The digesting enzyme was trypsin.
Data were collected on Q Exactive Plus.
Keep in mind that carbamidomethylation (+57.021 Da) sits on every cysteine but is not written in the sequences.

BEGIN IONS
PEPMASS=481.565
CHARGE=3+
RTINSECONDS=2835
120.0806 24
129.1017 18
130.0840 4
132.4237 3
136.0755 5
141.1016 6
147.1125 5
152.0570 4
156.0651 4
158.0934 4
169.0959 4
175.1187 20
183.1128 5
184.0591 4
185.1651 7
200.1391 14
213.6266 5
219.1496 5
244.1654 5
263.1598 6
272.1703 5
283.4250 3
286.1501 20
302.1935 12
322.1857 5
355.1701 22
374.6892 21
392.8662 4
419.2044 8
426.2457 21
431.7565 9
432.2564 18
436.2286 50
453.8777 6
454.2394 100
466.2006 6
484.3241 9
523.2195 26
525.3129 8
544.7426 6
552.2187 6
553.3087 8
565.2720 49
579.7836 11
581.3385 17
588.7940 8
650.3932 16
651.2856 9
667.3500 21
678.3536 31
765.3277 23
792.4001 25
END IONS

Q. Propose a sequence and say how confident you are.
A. RES[Phospho]VVNLENFR (confident, 99%)

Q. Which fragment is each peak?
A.
m/z 175.1187: y1+ +R
m/z 322.1857: y2+ +F
m/z 436.2286: y3+ +N
m/z 565.2720: y4+ +E
m/z 678.3536: y5+ +L
m/z 792.4001: y6+ +N
m/z 286.1501: b2+ +RE
m/z 552.2187: b4+ +S[Phospho]V
m/z 651.2856: b5+ +V
m/z 765.3277: b6+ +N
m/z 158.0934: y1-NH3+
m/z 419.2044: y3-NH3+
m/z 355.1701: b3-H3PO4+
m/z 454.2394: b4-H3PO4+
m/z 553.3087: b5-H3PO4+
m/z 667.3500: b6-H3PO4+
m/z 120.0806: immonium F

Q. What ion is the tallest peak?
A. The ion b4-H3PO4+ accounts for m/z 454.2394: the first 4 residues (RESV), charge 1+ after loss of phosphoric acid.

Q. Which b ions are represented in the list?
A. b2, b4, b5 and b6.

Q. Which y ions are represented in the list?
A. y1, y2, y3, y4, y5 and y6.